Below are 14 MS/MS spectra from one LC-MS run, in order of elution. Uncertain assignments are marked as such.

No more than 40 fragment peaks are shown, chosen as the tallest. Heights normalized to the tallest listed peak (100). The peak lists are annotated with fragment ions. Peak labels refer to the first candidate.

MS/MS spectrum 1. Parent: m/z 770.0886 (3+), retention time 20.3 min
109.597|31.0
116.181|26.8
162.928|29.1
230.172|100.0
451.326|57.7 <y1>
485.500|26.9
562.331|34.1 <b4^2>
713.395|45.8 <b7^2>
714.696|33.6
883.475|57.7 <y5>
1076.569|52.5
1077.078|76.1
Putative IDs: {"[TMTpro]-QK[TMTpro]EESSQSSEEK[TMTpro]": "90%"}

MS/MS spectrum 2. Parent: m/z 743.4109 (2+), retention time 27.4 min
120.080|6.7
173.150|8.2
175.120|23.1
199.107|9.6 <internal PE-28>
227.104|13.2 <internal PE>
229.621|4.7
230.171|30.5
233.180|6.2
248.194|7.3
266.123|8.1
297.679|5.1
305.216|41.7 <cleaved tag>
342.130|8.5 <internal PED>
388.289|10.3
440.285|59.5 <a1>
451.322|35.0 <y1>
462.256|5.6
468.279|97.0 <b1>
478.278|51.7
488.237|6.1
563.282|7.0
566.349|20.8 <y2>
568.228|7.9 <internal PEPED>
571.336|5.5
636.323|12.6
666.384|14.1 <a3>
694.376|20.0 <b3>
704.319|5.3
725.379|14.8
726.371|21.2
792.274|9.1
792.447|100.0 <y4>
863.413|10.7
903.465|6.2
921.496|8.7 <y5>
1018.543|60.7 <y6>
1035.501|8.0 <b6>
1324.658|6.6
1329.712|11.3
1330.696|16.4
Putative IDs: {"[TMTpro]-YPEPEDK[TMTpro]": "98%"}

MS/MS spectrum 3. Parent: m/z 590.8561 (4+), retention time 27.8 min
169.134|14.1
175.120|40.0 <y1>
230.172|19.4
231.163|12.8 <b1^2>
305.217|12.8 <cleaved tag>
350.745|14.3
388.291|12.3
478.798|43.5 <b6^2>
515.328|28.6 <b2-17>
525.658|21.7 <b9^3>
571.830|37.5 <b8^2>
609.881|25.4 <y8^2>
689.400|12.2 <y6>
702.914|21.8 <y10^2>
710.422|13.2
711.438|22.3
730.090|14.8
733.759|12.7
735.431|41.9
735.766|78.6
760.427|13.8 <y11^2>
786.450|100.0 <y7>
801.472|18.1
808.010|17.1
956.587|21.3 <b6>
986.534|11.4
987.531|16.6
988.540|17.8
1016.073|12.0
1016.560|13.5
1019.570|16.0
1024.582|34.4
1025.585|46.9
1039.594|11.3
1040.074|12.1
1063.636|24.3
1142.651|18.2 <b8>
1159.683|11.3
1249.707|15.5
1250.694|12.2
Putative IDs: {"[TMTpro]-RAPVIDADK[TMTpro]PVSSQLR": "90%"}

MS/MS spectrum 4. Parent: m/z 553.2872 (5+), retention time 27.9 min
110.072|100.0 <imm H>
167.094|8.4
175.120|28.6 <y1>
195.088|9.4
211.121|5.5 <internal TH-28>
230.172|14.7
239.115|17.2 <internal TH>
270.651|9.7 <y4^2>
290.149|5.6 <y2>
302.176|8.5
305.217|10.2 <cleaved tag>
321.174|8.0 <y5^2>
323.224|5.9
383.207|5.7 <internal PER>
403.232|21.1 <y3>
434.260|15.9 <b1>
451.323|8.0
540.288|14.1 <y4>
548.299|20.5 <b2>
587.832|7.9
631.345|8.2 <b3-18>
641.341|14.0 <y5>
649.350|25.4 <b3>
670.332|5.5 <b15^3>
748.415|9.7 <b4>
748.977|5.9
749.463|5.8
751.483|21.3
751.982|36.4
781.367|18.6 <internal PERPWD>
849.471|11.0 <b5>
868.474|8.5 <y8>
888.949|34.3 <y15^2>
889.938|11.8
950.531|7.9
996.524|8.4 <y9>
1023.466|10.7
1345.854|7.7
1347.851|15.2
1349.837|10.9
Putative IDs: {"[TMTpro]-ENTVTHPERPWDQGGITHLDR": "99%"}

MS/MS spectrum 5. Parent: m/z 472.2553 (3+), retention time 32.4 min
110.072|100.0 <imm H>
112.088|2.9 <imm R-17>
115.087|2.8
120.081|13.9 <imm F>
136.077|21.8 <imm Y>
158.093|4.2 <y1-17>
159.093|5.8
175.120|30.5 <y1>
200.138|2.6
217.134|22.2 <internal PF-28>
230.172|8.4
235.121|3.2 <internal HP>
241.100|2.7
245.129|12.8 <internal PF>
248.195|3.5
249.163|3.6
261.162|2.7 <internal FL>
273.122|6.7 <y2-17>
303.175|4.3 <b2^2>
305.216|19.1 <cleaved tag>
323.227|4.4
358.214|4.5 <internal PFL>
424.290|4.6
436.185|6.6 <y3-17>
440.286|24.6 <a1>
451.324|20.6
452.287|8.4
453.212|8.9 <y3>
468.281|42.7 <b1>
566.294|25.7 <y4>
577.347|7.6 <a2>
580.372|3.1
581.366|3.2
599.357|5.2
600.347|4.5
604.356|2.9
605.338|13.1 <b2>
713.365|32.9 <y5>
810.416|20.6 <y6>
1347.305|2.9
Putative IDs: {"[TMTpro]-YHPFLYDR": "99%"}

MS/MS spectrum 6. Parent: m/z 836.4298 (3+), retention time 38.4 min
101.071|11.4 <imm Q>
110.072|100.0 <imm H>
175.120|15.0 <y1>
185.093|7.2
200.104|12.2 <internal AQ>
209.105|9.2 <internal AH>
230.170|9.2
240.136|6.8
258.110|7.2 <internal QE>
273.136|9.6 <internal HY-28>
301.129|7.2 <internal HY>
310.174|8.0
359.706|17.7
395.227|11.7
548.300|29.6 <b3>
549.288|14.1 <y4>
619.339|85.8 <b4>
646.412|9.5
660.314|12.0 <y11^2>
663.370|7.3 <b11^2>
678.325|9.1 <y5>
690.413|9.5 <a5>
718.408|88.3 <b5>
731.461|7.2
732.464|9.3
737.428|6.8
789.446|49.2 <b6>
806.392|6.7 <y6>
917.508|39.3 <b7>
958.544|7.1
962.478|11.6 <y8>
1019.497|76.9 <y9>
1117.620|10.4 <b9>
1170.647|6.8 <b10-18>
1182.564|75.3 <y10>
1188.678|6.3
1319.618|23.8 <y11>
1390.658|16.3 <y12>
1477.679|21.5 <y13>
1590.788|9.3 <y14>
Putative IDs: {"[TMTpro]-GADAVAQISAHYGGVQEIC[Carbamidomethyl]TR": "99%"}

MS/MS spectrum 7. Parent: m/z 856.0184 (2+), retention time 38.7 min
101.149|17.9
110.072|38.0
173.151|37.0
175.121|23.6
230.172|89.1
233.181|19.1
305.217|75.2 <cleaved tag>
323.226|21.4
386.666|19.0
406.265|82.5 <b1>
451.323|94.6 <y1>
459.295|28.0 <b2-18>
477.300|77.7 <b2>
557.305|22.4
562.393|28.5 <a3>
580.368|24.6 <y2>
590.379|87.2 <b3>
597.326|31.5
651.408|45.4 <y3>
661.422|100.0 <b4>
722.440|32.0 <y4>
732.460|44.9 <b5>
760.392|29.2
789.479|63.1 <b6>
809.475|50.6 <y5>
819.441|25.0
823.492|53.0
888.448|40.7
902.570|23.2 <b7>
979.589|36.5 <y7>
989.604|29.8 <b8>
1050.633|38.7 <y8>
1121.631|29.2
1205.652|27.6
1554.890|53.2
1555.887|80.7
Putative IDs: {"[TMTpro]-TALAAGLSAAEK[TMTpro]": "99%"}

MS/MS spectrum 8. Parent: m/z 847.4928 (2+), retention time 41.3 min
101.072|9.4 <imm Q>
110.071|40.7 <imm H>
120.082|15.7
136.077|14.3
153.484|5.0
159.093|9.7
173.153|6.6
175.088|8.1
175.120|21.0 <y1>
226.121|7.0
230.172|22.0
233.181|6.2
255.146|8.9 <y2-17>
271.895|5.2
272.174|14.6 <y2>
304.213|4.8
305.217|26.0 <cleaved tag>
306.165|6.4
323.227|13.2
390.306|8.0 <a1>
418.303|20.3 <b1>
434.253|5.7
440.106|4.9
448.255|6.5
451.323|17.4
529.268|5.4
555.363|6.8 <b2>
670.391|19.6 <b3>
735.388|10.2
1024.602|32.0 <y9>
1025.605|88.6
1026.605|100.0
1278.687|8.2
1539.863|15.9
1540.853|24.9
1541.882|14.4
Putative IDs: {"[TMTpro]-LHDPQLMGIIPR": "90%"}

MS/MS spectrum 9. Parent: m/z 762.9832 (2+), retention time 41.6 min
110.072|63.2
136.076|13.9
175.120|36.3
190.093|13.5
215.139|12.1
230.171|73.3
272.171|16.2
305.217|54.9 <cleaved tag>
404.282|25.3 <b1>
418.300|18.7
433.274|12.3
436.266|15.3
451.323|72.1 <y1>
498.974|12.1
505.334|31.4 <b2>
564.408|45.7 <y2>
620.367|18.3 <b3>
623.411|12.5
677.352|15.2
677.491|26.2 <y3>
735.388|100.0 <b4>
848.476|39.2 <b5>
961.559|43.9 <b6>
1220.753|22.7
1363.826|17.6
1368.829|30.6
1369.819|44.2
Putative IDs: {"[TMTpro]-VTDDIIIK[TMTpro]": "99%"}

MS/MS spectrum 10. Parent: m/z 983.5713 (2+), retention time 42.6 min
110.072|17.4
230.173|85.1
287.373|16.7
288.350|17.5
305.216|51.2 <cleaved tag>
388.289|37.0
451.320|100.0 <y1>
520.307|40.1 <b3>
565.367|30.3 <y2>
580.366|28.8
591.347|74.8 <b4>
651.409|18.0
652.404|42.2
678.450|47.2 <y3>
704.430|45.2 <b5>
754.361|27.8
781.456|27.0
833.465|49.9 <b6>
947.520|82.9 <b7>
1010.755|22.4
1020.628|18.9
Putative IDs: {"[TMTpro]-SGAALENPMLLNK[TMTpro]": "99%"}

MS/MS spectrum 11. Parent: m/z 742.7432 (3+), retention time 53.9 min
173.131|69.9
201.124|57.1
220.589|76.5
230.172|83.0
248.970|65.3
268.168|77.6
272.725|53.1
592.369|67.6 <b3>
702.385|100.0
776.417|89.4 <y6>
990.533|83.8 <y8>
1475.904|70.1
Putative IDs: {"[TMTpro]-SSLLDDTTVTLSLC[Carbamidomethyl]QLR": "60%"}

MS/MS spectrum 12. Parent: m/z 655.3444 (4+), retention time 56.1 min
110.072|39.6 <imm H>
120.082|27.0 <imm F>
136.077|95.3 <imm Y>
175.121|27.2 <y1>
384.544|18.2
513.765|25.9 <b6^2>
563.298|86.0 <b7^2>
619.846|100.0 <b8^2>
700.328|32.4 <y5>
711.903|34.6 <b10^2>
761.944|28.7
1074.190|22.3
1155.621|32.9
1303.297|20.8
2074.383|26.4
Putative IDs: {"[TMTpro]-RSDFESVLALVAYYQMEHR": "90%"}

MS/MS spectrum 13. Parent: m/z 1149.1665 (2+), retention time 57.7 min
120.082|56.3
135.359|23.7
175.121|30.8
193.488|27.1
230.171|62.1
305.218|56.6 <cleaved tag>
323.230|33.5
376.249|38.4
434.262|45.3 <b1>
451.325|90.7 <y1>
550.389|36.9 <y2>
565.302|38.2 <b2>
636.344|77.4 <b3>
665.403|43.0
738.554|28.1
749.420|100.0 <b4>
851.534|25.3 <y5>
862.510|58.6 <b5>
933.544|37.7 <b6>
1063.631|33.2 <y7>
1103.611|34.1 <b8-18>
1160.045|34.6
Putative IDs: {"[TMTpro]-EMALLATSLPDGIMVK[TMTpro]": "99%"}

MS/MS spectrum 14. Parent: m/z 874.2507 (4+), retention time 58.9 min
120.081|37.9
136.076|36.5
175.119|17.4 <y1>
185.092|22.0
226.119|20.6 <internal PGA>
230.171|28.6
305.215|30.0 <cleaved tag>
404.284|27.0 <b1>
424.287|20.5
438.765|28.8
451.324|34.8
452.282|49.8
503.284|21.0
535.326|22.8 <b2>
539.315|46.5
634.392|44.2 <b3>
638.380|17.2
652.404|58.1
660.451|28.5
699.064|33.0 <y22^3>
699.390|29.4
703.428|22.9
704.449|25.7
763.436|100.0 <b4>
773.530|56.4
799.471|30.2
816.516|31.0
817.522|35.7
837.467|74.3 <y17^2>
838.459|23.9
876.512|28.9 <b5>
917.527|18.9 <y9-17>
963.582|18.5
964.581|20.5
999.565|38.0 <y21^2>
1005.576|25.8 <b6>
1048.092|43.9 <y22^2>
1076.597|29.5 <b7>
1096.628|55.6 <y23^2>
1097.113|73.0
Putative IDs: {"[TMTpro]-VMVELEALLPPPGAVPGGSGVWVPGGRPPVVR": "90%"}

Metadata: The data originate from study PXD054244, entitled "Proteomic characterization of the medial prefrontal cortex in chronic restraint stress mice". The sample originates from Mus musculus. Chronic restraint stress was used to model depression in mice, and proteins of the medial prefrontal cortex were compared between stressed and control mice by TMT-labelled quantitative proteomics. Differential proteins were analysed for functional enrichment, pointing to synaptic function, autophagy and Wnt2b/beta-catenin signalling. Digested with trypsin. The instrument used was Orbitrap Fusion Lumos.